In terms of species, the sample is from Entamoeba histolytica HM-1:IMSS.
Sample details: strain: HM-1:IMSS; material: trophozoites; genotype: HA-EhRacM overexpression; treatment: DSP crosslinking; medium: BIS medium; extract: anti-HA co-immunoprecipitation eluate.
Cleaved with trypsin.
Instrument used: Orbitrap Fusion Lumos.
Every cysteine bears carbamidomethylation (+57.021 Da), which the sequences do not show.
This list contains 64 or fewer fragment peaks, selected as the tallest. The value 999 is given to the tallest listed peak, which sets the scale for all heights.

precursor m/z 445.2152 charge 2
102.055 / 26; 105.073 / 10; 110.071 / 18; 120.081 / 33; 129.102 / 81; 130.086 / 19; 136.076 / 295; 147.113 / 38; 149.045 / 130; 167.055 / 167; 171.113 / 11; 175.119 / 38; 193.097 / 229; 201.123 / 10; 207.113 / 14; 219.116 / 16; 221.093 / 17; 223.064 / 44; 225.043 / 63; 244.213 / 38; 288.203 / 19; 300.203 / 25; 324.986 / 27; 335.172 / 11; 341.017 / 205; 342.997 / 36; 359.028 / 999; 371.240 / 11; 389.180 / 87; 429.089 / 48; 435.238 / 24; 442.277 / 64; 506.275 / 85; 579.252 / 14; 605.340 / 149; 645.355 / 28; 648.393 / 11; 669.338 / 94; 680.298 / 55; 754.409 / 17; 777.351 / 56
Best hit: GYYAM(ox)LR (prob. 99%)
Modified residues: oxidation on M5
Formula: C40H60N10O11S
Calculated monoisotopic mass: 888.4164 Da
Error: -0.6 ppm
Explained intensity: 31%
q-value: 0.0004
From protein: Phospholipase B-like (EHI_097630, C4M934)
Protein positions: 220-226
Protein's organism: Entamoeba histolytica
Precursor neutral mass: 888.416 Da
Ion assignments: imm. Y = 136.076, y(1) = 175.119, a(2) = 193.097, b(2) = 221.093, y(2) = 288.203, y(5)²⁺ = 335.172, y(3)-CH4SO = 371.240, y(3) = 435.238, y(4)-CH4SO = 442.277, y(4) = 506.275, y(5)-CH4SO = 605.340, y(5) = 669.338